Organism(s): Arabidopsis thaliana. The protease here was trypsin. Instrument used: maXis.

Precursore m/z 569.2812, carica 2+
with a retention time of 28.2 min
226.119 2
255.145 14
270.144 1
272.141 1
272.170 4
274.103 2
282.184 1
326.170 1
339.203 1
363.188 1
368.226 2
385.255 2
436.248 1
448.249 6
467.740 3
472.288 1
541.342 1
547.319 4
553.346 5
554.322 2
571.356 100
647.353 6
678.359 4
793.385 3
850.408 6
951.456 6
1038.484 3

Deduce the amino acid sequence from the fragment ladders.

Precursor at m/z 569.2812 and 2+, hence neutral mass 1136.548 Da.

y fragments, read from the C-terminus, starting with one water and one proton (19.018):
y ion 448.249: +429.231 = a gap, left open
y ion 547.319: +99.070 = V
y ion 678.359: +131.040 = M
y ion 793.385: +115.026 = D
y ion 850.408: +57.023 = G
y ion 951.456: +101.048 = T
y ion 1038.484: +87.028 = S
Last y -> MH+ (whole peptide): 99.07 = V

The steps fix VSTGDMV[gap 429.231], where a mass stands for residues that they leave open.

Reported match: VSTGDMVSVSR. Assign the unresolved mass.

- SVSR: calculated 429.234, observed 429.231
Total: 1136.550 Da calculated, 1136.548 Da from the precursor.

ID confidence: 99%
Ion assignments:
270.14 b3-H2O
448.25 y4
547.32 y5
678.36 y6
793.39 y7
850.41 y8
951.46 y9
1038.48 y10